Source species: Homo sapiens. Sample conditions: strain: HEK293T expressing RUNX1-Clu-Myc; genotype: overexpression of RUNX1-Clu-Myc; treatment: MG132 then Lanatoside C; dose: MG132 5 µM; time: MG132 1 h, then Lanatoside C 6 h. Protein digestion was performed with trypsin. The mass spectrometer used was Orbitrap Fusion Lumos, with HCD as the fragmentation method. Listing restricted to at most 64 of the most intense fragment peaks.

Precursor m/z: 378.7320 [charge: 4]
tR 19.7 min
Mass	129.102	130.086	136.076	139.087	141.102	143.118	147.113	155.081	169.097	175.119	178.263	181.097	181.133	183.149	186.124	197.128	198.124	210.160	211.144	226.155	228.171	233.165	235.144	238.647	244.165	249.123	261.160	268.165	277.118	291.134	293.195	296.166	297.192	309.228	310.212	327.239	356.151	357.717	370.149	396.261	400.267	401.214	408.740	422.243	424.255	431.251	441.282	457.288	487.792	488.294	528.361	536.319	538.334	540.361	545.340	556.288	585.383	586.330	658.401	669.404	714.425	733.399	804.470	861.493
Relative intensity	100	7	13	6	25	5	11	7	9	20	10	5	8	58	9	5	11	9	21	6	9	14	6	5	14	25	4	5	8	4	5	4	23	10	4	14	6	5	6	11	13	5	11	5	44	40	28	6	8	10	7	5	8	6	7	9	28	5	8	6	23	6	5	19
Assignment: KVVNPLFEK(+57.02)RPK (75%); alternatively another sequence or form (25%)
Fragment annotation: y1-H2O at 129.102; y1-NH3 at 130.086; y1 at 147.113; b2-H2O at 210.160; b2-NH3 at 211.144; y2-H2O at 226.155; b2 at 228.171; y2 at 244.165; b5-NH3++ at 261.160; y4++ at 293.195; b3-H2O at 309.228; b3-NH3 at 310.212; b3 at 327.239; y5++ at 357.717; y3 at 400.267; y6-H2O++ at 422.243; b4-NH3 at 424.255; y6++ at 431.251; b4 at 441.282; y7++ at 487.792; y7++ 13C at 488.294; y8++ at 536.319; b5 at 538.334; y4 at 585.383; y5 at 714.425; y6 at 861.493